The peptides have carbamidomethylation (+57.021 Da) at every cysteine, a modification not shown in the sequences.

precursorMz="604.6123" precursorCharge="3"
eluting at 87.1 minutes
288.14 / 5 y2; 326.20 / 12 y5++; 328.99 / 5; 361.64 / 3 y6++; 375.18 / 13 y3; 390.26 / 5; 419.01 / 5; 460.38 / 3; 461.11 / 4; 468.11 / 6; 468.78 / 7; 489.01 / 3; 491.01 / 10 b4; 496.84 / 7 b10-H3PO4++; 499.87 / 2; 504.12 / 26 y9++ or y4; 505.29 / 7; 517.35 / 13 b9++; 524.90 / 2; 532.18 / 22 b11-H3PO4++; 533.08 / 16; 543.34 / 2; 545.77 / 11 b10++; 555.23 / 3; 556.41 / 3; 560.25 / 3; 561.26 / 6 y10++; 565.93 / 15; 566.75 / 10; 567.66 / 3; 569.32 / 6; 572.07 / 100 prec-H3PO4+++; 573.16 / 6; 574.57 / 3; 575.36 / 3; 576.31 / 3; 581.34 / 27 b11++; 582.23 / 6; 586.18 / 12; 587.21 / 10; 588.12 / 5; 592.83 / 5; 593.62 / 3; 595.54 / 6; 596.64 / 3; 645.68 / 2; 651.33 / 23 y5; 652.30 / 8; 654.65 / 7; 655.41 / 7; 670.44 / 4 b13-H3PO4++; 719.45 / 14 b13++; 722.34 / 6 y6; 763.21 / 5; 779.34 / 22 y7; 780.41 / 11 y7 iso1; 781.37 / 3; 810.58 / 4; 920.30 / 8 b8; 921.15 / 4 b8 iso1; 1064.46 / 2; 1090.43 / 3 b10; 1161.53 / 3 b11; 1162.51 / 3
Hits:
  S[Phospho]PPESLNDLGAFESLR, 0.75
  SPPES[Phospho]LNDLGAFESLR, 0.25
From protein: Syndetin (Vps50, Q8CI71)

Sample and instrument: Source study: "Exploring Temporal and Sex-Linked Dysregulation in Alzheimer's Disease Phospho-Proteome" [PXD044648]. Taxonomy: Mus musculus. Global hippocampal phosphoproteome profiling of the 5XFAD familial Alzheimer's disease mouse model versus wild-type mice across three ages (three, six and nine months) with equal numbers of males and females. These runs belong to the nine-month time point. Conditions of this sample: material: hippocampus; time: 9 months of age; extract: TiO2-enriched phosphopeptides. Peptides were generated by digestion with trypsin. Fragment spectra were generated by CID and measured on LTQ Orbitrap Elite. Fragment tolerance: 0.5 m/z.